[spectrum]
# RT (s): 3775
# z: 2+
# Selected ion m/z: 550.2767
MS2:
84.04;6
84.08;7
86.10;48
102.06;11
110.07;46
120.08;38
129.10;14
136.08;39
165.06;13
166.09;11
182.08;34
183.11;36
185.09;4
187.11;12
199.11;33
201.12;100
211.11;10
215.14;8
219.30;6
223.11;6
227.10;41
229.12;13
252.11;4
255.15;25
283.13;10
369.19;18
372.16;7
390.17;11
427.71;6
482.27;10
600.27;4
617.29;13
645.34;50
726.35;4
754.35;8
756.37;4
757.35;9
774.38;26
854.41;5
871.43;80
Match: EVPEYLNHV, 99%
Molecular formula: C50H74N12O16 | Calculated monoisotopic mass: 1098.5346 Da | Matched intensity: 72% | From protein: Cullin-4A (CUL4A, Q13619) | Location: 255-263 | Order not shown by the fragments: E1-V2, H8-V9
What each peak is:
255.15	y2 +HV
369.19	y3 +N
482.27	y4 +L
645.34	y5 +Y
774.38	y6 +E
871.43	y7 +P
229.12	b2 +EV
756.37	y6-H2O
757.35	y6-NH3
854.41	y7-NH3
427.71	y7-NH3++
211.11	b2-H2O
600.27	b5-H2O
102.06	a1
201.12	a2
199.11	int. PE-CO
227.10	int. PE
252.11	int. NH
390.17	int. PEY
754.35	int. PEYLNH
86.10	imm L/I
110.07	imm H
136.08	imm Y

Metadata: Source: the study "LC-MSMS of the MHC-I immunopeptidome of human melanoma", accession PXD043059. Species: Homo sapiens. The sample: extract: MHC class I immunoprecipitated peptides. Digestion enzyme: none used. Analysis was carried out on orbitrap.